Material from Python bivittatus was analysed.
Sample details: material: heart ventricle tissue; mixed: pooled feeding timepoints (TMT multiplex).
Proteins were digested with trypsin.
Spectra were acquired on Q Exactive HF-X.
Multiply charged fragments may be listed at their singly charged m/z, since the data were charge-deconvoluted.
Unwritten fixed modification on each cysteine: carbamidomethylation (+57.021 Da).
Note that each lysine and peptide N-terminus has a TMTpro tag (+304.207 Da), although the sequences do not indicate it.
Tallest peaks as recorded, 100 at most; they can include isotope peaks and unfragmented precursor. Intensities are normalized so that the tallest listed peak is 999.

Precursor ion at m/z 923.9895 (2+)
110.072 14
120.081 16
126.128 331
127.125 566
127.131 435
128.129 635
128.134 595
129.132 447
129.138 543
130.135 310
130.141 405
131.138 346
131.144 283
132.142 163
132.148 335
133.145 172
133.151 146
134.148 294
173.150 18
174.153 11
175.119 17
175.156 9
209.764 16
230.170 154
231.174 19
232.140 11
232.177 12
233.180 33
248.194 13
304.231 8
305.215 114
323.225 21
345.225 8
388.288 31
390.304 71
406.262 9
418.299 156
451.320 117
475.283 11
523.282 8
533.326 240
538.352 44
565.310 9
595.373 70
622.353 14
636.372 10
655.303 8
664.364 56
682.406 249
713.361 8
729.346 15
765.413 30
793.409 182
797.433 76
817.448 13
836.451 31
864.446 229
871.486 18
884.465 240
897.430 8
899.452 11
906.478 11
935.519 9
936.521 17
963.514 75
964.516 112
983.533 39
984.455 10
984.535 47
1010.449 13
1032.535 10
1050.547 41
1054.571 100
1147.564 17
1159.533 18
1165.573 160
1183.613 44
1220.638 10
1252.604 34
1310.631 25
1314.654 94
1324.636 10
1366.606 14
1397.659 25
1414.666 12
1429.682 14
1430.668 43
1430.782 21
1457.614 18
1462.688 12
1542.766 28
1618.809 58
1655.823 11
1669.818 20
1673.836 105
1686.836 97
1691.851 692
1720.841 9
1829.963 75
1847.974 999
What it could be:
#1 LDMEAVSDSGSK (99%)
PTMs: only the fixed ones; Molecular formula: C65[13C]14H133N15[15N]4O28S; Monoisotopic mass: 1845.9639 Da; Precursor mass error: +0.3 ppm; Share of listed intensity explained: 74%; Cleavages seen: 11 of 11; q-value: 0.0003; Species: Python bivittatus; Observed mass: 1845.964 Da
Fragment ions:
mz,ion
451.32,y1 +K
538.35,y2 +S
595.37,y3 +G
682.41,y4 +S
797.43,y5 +D
884.47,y6 +S
983.53,y7 +V
1054.57,y8 +A
1183.61,y9 +E
1314.65,y10 +M
1429.68,y11 +D
418.30,b1 +L
533.33,b2 +D
664.36,b3 +M
793.41,b4 +E
864.45,b5 +A
963.51,b6 +V
1050.55,b7 +S
1165.57,b8 +D
1252.60,b9 +S
1032.54,b7-18
1147.56,b8-18
390.30,a1
636.37,a3
765.41,a4
836.45,a5
935.52,a6
305.22,tag ion
126.13,tag reporter
127.13,tag reporter
127.13,tag reporter
128.13,tag reporter
128.13,tag reporter
129.13,tag reporter
129.14,tag reporter
130.14,tag reporter
130.14,tag reporter
131.14,tag reporter
131.14,tag reporter
132.14,tag reporter
132.15,tag reporter
133.15,tag reporter
133.15,tag reporter
134.15,tag reporter
984.54,y7 isotope